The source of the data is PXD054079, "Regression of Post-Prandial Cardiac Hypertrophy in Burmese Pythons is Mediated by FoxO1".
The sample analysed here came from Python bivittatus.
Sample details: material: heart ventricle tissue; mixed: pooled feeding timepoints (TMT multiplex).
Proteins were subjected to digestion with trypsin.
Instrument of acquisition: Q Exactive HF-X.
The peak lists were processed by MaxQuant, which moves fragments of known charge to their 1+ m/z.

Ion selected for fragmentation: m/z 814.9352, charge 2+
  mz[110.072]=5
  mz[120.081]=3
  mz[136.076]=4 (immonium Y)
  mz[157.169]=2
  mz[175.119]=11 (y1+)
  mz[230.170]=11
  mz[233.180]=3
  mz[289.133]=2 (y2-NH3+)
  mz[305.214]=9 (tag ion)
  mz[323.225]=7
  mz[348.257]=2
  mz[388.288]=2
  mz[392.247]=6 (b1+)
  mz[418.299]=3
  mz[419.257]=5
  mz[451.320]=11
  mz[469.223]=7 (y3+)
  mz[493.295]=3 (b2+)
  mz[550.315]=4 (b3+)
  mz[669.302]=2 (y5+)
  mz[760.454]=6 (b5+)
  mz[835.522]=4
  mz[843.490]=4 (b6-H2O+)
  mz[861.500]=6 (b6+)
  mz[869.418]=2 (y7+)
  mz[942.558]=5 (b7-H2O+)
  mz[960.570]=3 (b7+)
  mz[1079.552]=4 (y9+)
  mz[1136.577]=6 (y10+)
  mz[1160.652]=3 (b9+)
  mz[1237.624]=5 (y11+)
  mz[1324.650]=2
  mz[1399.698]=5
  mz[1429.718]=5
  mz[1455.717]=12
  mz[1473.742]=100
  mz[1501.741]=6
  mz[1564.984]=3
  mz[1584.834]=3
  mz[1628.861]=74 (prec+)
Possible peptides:
1) (+304.21)-STGPITVAEYMR [almost certain, 99%]
Monoisotopic mass: 1627.8564 Da
Precursor error: -0.4 ppm
Cleavages seen: 8 of 11
From protein: Protein arginine methyltransferase NDUFAF7 (NDUFAF7, A0A9F2R5R7)
Taxon: Python bivittatus
Observed mass: 1627.856 Da